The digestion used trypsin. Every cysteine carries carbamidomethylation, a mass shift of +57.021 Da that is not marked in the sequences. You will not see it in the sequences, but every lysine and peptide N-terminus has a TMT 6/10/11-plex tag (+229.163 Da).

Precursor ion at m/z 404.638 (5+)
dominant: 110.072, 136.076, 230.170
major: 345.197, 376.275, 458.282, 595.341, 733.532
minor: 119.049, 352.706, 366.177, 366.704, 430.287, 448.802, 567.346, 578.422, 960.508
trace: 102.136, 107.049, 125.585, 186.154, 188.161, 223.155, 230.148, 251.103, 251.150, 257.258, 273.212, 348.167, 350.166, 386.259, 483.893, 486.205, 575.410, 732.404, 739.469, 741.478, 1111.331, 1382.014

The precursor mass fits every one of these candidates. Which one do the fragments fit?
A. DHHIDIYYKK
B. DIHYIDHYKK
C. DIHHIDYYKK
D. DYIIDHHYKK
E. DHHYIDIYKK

C - DIHHIDYYKK.

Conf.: 0.99
Ions assigned:
* 110.072 = imm H
* 136.076 = imm Y
* 223.155 = IH-CO internal
* 230.170 = tag ion
* 251.150 = IH internal
* 345.197 = b1
* 366.177 = HID internal
* 366.704 = b4^2
* 376.275 = y1
* 430.287 = a2
* 448.802 = y3^2
* 458.282 = b2
* 567.346 = a3
* 595.341 = b3
* 732.404 = b4
* 733.532 = y2
* 960.508 = b6